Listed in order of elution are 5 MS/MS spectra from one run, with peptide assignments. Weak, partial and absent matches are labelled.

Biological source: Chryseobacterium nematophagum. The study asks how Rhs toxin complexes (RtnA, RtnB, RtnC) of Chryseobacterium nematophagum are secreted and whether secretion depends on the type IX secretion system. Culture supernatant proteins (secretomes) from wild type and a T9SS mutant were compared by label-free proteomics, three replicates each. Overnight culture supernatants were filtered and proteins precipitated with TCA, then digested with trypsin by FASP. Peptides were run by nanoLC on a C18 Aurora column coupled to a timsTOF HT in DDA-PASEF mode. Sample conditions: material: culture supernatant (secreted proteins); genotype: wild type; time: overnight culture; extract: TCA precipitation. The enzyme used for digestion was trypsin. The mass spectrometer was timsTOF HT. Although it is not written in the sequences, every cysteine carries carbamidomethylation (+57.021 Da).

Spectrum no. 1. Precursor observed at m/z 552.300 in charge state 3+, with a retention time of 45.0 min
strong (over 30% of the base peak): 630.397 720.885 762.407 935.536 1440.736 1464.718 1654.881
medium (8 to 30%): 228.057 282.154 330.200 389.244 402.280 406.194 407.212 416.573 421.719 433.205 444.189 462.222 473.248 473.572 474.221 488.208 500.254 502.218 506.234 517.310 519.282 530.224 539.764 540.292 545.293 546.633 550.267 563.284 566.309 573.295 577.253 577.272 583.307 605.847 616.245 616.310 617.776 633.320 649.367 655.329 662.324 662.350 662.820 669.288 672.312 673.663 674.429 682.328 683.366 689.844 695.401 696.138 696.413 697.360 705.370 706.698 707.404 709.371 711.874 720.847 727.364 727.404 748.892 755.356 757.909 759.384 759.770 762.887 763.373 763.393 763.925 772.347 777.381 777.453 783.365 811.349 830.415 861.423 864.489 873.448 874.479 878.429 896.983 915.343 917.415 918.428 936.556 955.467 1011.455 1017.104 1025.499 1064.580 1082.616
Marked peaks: 402.280: y3 +KVR, 517.310: y4 +D, 630.397: y5 +I, 777.453: y6 +F, 864.489: y7 +S, 935.536: y8 +A, 1082.616: y9 +F, 605.847: y10(2+) +K, 1440.736: y12 +N(deam)N(deam), 720.885: y12(2+), 573.295: b5, 878.429: b8 +FAS, 1025.499: b9 +F, 1064.580: y9-H2O, 711.874: y12-H2O(2+), 545.293: a5, 546.633: precursor-NH3(3+), 1654.881: precursor
What it could be:
#1 TLN(deam)N(deam)KFASFIDKVR - 99%

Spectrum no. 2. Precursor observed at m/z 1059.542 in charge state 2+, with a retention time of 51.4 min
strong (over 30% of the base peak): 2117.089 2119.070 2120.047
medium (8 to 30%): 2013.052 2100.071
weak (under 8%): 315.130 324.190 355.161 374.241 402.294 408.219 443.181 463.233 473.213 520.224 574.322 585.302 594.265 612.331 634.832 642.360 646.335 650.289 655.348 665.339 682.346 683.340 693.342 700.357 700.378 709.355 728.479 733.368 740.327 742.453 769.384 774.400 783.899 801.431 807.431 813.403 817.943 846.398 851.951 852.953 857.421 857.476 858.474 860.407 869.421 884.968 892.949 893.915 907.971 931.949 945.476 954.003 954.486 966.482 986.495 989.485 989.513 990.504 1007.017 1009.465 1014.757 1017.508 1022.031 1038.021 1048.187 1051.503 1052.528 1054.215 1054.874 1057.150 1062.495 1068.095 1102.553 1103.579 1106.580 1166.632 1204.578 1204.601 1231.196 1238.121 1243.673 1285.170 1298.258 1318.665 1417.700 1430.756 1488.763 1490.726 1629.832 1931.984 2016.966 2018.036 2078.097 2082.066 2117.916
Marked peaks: 742.453: y6, 857.476: y7 +D, 1243.673: y11, 1488.763: y13 +NM, 801.431: y14(2+) +L, 851.951: y15(2+) +T, 1931.984: y18 +TGA, 966.482: y18(2+), 612.331: b7-H2O, 857.421: b9-H2O
What it could be:
#1 VSTGATLNMN(deam)GTLDNQVIIR - 20%
#2 VSTGATLNMNGTLDNQ(deam)VIIR - 5%
#3 something unlisted - 75%
Positional isomers that this scan does not fully resolve.

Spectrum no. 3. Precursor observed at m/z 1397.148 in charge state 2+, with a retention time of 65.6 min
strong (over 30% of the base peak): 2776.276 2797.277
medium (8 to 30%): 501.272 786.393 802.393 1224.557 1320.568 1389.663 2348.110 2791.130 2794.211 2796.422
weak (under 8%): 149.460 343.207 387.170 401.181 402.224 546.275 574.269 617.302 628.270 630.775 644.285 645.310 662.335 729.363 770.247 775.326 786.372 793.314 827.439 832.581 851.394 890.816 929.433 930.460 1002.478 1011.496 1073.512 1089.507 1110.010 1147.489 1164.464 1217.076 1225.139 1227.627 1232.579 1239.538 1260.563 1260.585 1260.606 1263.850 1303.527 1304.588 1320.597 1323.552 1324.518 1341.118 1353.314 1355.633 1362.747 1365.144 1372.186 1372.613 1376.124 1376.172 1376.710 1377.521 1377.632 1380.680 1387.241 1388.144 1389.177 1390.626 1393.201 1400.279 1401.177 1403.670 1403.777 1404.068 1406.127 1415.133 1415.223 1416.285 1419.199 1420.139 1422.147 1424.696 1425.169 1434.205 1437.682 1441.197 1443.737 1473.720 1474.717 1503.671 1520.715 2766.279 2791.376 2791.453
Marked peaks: 501.272: y4, 729.363: y6 +PM, 786.393: y7 +G, 1002.478: y9 +TD, 1073.512: y10 +A, 1304.588: y12 +CA, 1403.670: y13 +V, 1110.010: y21(2+), 1224.557: y24(2+) +TGA, 574.269: b6, 645.310: b7 +A, 1389.663: b14, 628.270: b7-NH3, 1372.613: b14-NH3, 546.275: a6, 1388.144: precursor-NH3(2+)
What it could be:
#1 NMVTGAAQM(ox)DGAILVCAATDGPMPQTR as its M+1 isotope - 80%
#2 NMVTGAAQ(deam)M(ox)DGAILVCAATDGPMPQTR - 10%
Either deamidation, or the instrument picked a heavier isotope.

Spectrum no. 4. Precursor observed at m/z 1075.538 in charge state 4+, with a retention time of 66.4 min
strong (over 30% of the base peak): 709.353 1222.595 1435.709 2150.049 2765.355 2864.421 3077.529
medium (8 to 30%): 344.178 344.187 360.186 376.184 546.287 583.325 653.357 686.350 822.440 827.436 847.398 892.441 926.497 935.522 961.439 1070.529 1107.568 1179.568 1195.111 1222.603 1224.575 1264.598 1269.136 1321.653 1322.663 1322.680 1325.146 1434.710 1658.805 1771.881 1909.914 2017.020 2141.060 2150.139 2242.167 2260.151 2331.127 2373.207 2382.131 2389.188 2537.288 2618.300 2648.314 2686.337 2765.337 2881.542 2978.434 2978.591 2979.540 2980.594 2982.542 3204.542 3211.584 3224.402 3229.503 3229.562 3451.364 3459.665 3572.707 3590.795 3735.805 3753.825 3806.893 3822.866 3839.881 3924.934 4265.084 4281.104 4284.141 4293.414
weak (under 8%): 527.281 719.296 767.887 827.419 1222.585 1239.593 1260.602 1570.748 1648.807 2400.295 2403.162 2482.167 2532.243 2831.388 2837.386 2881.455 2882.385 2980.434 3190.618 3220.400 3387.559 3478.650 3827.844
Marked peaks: 376.184: y4, 546.287: y6 +AV, 709.353: y7 +Y, 822.440: y8 +L, 935.522: y9 +I, 1107.568: y11 +N(deam)G, 1222.595: y12 +D, 1321.653: y13 +V, 1435.709: y14 +N, 767.887: y15(2+) +V, 1264.598: y23(2+), 3839.881: y36, 847.398: b8, 961.439: b9 +N, 1658.805: b16, 1771.881: b17 +I, 2260.151: b21, 2389.188: b22 +E, 1195.111: b22(2+), 2765.337: b25 +FND, 2864.421: b26 +V, 2978.434: b27 +N, 3077.529: b28 +V, 3590.795: b33, 3753.825: b34 +Y, 3822.866: y36-NH3, 1570.748: b15-NH3, 2242.167: b21-H2O, 3459.665: b32-H2O, 3572.707: b33-H2O, 3735.805: b34-H2O, 3806.893: b35-H2O, 2150.049: precursor(2+), 1322.663: y13+i
What it could be:
#1 VFNVSDNANPSLISEAIFNKVEFNDVNVDN(deam)GILYAVGGDK - 85%
#2 something unlisted - 15%

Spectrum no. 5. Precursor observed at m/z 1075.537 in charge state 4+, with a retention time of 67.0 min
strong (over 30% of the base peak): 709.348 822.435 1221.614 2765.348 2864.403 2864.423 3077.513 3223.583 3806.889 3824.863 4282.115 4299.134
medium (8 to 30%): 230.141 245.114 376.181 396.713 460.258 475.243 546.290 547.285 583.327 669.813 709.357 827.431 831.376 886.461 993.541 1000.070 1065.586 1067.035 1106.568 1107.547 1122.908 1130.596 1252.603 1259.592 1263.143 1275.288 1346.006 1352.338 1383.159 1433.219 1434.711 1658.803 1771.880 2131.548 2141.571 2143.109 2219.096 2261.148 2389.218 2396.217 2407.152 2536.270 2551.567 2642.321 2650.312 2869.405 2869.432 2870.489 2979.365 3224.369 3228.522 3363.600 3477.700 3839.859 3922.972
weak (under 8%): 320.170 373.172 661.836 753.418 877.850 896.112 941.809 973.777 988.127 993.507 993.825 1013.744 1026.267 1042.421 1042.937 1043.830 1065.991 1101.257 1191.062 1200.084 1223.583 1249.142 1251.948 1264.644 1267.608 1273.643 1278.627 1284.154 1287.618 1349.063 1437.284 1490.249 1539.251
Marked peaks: 376.181: y4, 475.243: y5 +V, 546.290: y6 +A, 709.348: y7 +Y, 822.435: y8 +L, 1106.568: y11 +NGI, 1221.614: y12 +D, 1434.711: y14 +NV, 1013.744: y38(4+), 460.258: b4, 547.285: b5 +S, 1658.803: b16, 1771.880: b17 +I, 1130.596: b21(2+), 2389.218: b22 +E, 2536.270: b23 +F, 2650.312: b24 +N, 2765.348: b25 +D, 1383.159: b25(2+), 2864.403: b26 +V, 3077.513: b28 +NV, 1539.251: b28(2+), 3363.600: b31 +DNG, 3922.972: b36, 245.114: y2-NH3, 3223.583: y30-NH3, 2143.109: b20-H2O, 3806.889: b35-NH3
What it could be:
#1 VFNVSDNANPSLISEAIFNKVEFNDVNVDNGILYAVGGDK as its M+1 isotope - 50%
#2 VFNVSDNANPSLISEAIFNKVEFN(deam)DVNVDNGILYAVGGDK - 10%
#3 VFNVSDNAN(deam)PSLISEAIFNKVEFNDVNVDNGILYAVGGDK - 5%
#4 VFNVSDN(deam)ANPSLISEAIFNKVEFNDVNVDNGILYAVGGDK - 5%
#5 something unlisted - 30%